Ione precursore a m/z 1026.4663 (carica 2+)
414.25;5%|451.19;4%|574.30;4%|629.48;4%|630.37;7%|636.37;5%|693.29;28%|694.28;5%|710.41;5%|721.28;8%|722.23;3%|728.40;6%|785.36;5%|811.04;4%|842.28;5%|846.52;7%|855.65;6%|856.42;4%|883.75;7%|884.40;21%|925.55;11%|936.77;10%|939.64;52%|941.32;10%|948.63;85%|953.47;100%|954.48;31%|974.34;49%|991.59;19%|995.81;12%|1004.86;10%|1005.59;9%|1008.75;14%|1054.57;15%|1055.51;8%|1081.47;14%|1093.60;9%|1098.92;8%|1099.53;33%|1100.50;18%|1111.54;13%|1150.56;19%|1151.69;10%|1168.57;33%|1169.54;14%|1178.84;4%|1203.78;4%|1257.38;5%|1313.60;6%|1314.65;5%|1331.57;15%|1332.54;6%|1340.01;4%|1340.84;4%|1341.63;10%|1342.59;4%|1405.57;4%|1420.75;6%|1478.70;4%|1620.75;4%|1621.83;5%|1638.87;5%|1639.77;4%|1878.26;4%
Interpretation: [Carbamyl]-LSVAC[Carbamidomethyl]FYGGTPYGGQFER
Confidence: fairly high, 90%
Alternatives: none in contention
Modified residues: carbamylation on the N-terminus and carbamidomethylation on C5 | Mass error: -1.3 ppm | Bond coverage: 11 of 17 | Organism: Homo sapiens | Measured neutral mass: 2050.918 Da
Ions assigned:
414.25;5% [b_4]|451.19;4% [y_3]|574.30;4% [b_5]|629.48;4% [unknown]|630.37;7% [unknown]|636.37;5% [y_5]|693.29;28% [y_6]|694.28;5% [y_6 13C]|710.41;5% [unknown]|721.28;8% [b_6]|722.23;3% [b_6 13C]|728.40;6% [unknown]|785.36;5% [unknown]|811.04;4% [unknown]|842.28;5% [unknown]|846.52;7% [y_15-H2O^2]|855.65;6% [unknown]|856.42;4% [unknown]|883.75;7% [unknown]|884.40;21% [b_7]|925.55;11% [unknown]|936.77;10% [unknown]|939.64;52% [y_17-H2O^2]|941.32;10% [b_8]|948.63;85% [y_17^2]|953.47;100% [y_8]|954.48;31% [y_8 13C]|974.34;49% [unknown]|991.59;19% [unknown]|995.81;12% [unknown]|1004.86;10% [unknown]|1005.59;9% [unknown]|1008.75;14% [unknown]|1054.57;15% [y_9]|1055.51;8% [y_9 13C]|1081.47;14% [b_10-H2O]|1093.60;9% [y_10-H2O]|1098.92;8% [unknown]|1099.53;33% [b_10]|1100.50;18% [b_10 13C]|1111.54;13% [y_10]|1150.56;19% [y_11-H2O]|1151.69;10% [y_11-H2O 13C]|1168.57;33% [y_11]|1169.54;14% [y_11 13C]|1178.84;4% [unknown]|1203.78;4% [unknown]|1257.38;5% [unknown]|1313.60;6% [y_12-H2O]|1314.65;5% [unknown]|1331.57;15% [y_12]|1332.54;6% [y_12 13C]|1340.01;4% [unknown]|1340.84;4% [unknown]|1341.63;10% [b_12-H2O]|1342.59;4% [b_12-H2O 13C]|1405.57;4% [unknown]|1420.75;6% [unknown]|1478.70;4% [y_13]|1620.75;4% [y_14-H2O]|1621.83;5% [y_14-NH3]|1638.87;5% [y_14]|1639.77;4% [y_14 13C]|1878.26;4% [unknown]

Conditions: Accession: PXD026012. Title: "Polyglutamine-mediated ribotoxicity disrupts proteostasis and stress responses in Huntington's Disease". Organisms in this study: Homo sapiens and Mus musculus. The sample: method: CID, ion trap MS/MS peak list (MaxQuant). The protein sample was treated with trypsin for digestion. Fragment masses are of low resolution, good to about 0.5 m/z.